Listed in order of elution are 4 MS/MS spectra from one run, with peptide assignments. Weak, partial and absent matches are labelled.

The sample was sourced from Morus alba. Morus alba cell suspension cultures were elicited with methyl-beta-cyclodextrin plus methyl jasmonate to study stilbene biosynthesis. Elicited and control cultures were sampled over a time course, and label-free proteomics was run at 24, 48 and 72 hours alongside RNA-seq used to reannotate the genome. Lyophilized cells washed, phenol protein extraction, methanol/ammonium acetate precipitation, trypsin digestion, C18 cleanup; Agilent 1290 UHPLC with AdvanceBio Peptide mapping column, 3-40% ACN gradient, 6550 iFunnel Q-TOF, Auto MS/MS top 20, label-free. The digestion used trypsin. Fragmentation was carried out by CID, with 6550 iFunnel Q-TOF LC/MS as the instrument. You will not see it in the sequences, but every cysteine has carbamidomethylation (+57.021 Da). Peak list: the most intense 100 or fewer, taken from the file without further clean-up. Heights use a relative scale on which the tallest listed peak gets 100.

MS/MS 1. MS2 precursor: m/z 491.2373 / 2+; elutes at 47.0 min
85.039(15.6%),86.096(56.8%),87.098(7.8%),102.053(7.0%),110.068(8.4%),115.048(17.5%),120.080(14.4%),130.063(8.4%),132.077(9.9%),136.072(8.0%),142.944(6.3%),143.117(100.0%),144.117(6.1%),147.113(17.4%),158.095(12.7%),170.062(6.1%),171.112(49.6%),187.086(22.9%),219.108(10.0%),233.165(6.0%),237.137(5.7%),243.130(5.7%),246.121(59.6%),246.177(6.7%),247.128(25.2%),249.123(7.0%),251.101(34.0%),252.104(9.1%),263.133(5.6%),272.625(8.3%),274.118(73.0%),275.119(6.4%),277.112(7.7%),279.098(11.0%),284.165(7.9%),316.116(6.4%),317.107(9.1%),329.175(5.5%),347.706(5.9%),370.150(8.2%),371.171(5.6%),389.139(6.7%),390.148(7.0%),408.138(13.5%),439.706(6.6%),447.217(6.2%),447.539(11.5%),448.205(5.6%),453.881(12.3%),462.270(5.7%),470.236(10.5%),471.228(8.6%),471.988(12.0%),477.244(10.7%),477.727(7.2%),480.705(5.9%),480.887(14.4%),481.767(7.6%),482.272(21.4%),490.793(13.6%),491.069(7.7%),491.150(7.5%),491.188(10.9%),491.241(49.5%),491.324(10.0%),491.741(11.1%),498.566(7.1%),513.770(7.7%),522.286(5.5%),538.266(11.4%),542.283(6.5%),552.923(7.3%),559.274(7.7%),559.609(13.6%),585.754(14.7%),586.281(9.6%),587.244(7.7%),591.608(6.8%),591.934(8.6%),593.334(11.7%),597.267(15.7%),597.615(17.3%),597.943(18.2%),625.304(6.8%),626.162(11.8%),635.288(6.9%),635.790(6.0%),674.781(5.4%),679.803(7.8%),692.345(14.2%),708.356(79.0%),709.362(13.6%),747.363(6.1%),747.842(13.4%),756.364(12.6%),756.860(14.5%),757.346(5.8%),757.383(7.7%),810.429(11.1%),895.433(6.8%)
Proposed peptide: SWDAEFVK
How sure: 50%
Fragment annotation:
- y1, 147.113
- y2, 246.177
- y4, 522.286
- y5, 593.334
- y6, 708.356
- b2, 274.118
- b3, 389.139
- a2, 246.121
- imm F, 120.080
- b2 M+1, 275.119
- y6 M+1, 709.362

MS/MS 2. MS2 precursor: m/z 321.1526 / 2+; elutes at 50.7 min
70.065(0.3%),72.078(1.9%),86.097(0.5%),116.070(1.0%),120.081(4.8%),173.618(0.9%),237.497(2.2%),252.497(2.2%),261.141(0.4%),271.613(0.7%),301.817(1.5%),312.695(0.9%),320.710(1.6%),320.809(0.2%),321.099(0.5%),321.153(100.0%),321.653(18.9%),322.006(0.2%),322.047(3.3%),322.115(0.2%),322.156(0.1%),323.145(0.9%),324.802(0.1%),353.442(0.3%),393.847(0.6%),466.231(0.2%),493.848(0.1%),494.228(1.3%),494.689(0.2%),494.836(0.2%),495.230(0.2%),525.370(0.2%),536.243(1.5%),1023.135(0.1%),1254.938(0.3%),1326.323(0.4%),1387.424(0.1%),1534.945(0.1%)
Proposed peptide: no confident match

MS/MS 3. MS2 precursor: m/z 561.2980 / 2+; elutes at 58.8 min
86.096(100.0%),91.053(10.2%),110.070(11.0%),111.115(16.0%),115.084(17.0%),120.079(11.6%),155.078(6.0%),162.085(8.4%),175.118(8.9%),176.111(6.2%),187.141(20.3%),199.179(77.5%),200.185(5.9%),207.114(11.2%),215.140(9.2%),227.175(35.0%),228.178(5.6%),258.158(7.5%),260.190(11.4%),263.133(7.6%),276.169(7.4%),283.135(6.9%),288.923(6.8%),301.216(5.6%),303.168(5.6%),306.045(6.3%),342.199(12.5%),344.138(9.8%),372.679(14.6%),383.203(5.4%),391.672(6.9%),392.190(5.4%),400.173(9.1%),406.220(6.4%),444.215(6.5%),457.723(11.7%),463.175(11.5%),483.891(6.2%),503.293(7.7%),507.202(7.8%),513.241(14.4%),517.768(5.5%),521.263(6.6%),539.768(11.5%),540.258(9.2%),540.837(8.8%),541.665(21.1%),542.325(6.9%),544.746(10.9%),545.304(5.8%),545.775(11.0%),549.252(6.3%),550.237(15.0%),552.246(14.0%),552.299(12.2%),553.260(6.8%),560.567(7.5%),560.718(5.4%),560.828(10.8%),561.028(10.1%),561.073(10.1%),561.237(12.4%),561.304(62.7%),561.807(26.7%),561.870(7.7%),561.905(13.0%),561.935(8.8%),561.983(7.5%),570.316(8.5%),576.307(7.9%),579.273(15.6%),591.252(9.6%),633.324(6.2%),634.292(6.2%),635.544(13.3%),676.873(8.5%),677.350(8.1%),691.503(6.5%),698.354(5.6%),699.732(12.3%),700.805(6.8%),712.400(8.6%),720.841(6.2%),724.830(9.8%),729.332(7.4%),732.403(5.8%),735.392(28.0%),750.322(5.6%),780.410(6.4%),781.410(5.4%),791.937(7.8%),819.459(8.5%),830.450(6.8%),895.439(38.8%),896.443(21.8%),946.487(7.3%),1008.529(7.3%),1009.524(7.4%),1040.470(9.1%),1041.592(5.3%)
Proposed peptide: LDLFGSGSGIR
How sure: 20%
Runners-up: LLDFGSGSGIR, probability 5%
The order of two neighbouring residues is in doubt.
Fragment annotation for the first candidate:
- y1, 175.118
- y6, 576.307
- y8, 780.410
- y10, 1008.529
- b3, 342.199
- b6, 633.324
- p-H2O²⁺, 552.299
- imm L/I, 86.096
- imm F, 120.079
- y8 M+1, 781.410
- y10 M+1, 1009.524

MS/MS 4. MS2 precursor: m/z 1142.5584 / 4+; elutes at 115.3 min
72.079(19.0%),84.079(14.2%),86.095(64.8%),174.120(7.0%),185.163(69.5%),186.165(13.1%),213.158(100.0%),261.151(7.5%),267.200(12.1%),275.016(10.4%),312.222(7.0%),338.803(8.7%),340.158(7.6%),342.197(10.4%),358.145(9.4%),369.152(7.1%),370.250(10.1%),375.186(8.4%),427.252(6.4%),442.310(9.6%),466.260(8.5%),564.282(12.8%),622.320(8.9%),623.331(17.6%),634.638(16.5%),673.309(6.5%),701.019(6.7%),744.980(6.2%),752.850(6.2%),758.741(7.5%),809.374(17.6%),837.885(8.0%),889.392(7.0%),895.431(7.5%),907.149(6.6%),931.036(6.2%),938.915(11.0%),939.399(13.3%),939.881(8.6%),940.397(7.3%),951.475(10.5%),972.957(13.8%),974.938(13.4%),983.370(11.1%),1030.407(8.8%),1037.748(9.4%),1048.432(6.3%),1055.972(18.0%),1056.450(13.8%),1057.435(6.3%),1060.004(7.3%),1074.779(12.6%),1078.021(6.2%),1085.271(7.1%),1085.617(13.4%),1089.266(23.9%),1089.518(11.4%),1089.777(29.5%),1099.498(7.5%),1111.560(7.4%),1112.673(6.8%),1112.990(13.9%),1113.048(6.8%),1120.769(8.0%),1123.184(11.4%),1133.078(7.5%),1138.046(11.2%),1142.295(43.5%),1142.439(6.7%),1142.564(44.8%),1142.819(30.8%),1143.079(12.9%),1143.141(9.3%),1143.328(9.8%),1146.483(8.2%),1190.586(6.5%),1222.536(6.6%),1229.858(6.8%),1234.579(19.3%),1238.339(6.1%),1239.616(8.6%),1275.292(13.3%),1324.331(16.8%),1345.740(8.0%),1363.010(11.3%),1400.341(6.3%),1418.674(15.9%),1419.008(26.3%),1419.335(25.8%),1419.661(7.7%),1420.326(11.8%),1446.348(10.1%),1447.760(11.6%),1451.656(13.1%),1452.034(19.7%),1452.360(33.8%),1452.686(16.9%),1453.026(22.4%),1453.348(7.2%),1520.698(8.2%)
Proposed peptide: unassigned